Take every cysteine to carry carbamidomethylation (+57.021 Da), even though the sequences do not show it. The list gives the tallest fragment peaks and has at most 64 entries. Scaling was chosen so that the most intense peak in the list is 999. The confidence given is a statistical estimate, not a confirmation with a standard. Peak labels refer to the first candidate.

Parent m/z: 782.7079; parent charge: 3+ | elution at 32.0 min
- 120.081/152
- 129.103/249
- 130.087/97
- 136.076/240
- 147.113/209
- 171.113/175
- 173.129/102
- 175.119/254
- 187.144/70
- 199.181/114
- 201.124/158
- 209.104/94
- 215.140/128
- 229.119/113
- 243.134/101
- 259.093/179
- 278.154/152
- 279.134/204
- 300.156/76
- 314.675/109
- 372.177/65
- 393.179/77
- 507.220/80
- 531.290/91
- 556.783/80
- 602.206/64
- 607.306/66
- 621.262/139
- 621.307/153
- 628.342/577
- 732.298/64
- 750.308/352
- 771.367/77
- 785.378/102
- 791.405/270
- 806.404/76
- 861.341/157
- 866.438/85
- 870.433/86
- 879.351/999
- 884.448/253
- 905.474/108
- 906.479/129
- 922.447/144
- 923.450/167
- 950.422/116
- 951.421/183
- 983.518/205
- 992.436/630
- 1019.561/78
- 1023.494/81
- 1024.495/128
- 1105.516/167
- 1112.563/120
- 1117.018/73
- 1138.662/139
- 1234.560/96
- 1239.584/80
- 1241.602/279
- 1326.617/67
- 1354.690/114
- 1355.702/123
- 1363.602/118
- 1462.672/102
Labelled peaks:
147.11: y1
278.15: y2
393.18: y3
507.22: y4
621.26: y5
750.31: y6
879.35: y7
992.44: y8
1105.52: y9
1234.56: y10
1363.60: y11
1462.67: y12
1117.02: y19^2+
171.11: b2
300.16: b3
785.38: b7
884.45: b8
983.52: b9
1112.56: b10
556.78: b10^2+
1241.60: b11
621.31: b11^2+
1354.69: b12
129.10: y1-H2O
130.09: y1-NH3
732.30: y6-H2O
861.34: y7-H2O
866.44: b8-H2O
201.12: internal VE-CO
215.14: internal EL-CO
229.12: internal VE
243.13: internal EL
259.09: internal EE
372.18: internal EEL
1355.70: b12 iso1
Possible peptides:
1) IGEENNKVVEELIEENNDMK (99%)
Modifications: none
Calculated monoisotopic mass: 2345.1057 Da
Bonds covered: 16 of 19
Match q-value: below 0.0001
Source protein: Centrosomal protein of 152 kDa (CEP152, O94986)
Position in protein: 1210-1229
Protein's organism: Homo sapiens
Measured neutral mass: 2345.102 Da
Order not fixed by the main ion series: E4-K7

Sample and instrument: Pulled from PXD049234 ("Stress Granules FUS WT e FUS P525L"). The sample originates from Homo sapiens. Recorded for this sample: material: stress granule immunoprecipitate; genotype: FUS wild type; treatment: anti-GFP pull-down (GFP-G3BP1); stress: sodium arsenite 0.5 mM. The protease used was trypsin. Recorded with HCD fragmentation (instrument: Orbitrap Exploris 480).